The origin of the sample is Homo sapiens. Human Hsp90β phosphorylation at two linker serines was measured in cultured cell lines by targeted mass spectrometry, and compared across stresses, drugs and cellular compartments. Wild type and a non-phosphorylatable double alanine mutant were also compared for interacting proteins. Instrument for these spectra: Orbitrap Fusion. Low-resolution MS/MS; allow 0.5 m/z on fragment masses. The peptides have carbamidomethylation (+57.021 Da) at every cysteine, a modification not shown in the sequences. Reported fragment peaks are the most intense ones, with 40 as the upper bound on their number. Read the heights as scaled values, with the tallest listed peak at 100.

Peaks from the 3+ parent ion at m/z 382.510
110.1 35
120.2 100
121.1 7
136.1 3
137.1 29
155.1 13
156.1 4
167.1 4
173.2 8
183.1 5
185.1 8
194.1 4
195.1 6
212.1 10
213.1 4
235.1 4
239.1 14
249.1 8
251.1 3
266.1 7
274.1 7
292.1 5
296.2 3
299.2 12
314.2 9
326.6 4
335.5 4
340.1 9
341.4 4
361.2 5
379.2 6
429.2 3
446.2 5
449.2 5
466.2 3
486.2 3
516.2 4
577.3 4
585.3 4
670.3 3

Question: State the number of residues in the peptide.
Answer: It has 11 residues.

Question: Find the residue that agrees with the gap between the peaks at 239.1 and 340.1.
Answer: Gap of 101.0 observed, consistent with residue mass 101.0 for threonine (T).

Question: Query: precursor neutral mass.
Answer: Take the m/z, subtract 1.00728, multiply what remains by 3, and you get 1144.508 Da.

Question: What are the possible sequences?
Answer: THTMGGDFSGK[Label:13C(6)15N(2)]
Confidence: very high, 99%

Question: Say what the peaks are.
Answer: 110.1 -> Imm-H, 120.2 -> Imm-F, 137.1 -> y1-H2O, 155.1 -> y1, 194.1 -> y2-H2O, 195.1 -> y2-NH3, 212.1 -> y2, 239.1 -> b2, 299.2 -> y3, 340.1 -> b3, 429.2 -> y4-NH3, 446.2 -> y4, 585.3 -> b6

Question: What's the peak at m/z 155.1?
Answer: The peak at m/z 155.1 is y1: the last residue (K), charge 1+.

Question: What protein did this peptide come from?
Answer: Kinesin-like protein KIF2A (KIF2A, O00139), residues 320 to 330.

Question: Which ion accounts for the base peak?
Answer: m/z: 120.2 | Ion: Imm-F | Description: the immonium ion of phenylalanine

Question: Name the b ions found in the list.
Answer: b2, b3 and b6.